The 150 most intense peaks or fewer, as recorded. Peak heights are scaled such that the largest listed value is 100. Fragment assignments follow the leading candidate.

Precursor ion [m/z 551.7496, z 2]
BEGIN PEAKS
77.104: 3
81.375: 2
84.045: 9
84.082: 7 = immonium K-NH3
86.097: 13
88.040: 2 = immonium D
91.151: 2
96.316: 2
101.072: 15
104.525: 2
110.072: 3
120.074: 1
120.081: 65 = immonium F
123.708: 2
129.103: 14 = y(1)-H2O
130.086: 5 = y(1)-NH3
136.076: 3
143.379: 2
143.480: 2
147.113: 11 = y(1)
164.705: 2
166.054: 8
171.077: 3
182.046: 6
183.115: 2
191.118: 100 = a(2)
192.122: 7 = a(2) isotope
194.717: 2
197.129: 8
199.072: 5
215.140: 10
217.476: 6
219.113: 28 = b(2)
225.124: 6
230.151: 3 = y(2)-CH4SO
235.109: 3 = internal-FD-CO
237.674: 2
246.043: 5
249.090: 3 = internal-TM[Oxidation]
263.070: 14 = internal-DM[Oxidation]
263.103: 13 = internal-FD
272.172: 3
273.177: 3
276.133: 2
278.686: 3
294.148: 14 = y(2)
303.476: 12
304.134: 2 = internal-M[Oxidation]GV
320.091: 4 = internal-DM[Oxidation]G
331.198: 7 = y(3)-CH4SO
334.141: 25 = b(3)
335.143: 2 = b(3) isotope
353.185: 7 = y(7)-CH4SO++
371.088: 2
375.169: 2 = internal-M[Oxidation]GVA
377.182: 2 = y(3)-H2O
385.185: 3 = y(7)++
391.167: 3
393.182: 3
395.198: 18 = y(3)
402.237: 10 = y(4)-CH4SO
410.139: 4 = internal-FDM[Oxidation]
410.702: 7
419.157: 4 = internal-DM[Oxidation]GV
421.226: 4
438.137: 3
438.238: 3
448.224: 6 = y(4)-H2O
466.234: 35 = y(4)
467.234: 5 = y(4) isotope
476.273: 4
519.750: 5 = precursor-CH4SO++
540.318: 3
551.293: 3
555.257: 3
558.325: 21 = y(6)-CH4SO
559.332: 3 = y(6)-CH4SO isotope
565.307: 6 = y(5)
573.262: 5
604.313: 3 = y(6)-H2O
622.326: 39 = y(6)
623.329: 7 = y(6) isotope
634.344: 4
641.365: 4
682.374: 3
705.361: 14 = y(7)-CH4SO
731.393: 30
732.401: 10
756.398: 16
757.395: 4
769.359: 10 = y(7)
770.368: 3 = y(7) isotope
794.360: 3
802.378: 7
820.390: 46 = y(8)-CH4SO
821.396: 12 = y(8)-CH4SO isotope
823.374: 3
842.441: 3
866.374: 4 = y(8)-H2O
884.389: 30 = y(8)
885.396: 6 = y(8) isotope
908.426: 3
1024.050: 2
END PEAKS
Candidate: AFDM[Oxidation]GVATM[Oxidation]K
Estimated probability: 99%
Modified residues: oxidation on M4 and oxidation on M9; Chemical formula: C46H75N11O16S2; Cleavages seen: 8 of 9; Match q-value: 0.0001; Precursor neutral mass: 1101.485 Da

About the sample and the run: The origin of the sample is Drosophila melanogaster. The sample: material: cultured cells; medium: Schneider's Drosophila medium; time: 48 h. Enzymatic digestion was performed using trypsin. Acquisition details: instrument Q Exactive HF, fragmentation HCD.